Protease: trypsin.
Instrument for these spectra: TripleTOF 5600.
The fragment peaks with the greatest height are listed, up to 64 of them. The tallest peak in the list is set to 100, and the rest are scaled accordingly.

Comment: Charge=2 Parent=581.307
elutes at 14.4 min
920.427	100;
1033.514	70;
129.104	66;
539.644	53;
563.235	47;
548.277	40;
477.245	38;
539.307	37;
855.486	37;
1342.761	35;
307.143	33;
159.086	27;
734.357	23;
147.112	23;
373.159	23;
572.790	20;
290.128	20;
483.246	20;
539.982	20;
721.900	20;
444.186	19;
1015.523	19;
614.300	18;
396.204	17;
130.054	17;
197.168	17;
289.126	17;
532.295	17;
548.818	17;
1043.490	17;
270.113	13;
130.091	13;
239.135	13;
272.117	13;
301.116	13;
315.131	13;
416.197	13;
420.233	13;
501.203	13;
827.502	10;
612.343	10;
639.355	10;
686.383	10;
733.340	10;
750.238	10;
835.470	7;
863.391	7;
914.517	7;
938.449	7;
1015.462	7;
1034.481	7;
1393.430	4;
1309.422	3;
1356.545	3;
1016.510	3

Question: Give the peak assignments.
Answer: 147.112 y_1 +K, 307.143 y_2 +C(cam), 420.233 y_3 +L, 477.245 y_4 +G, 548.277 y_5 +A, 734.357 y_6 +W, 863.391 y_7 +E, 920.427 y_8 +G, 1033.514 y_9 +L, 855.486 b_8, 572.790 p-NH3++, 444.186 internal GEWA

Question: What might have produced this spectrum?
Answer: KLGEWAGLC(cam)K
Confidence: almost certain, 99%

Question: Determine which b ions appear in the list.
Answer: b8.

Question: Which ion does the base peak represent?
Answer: The identity of the m/z 920.427 peak is y_8: the last 8 residues (GEWAGLCK), charge 1+.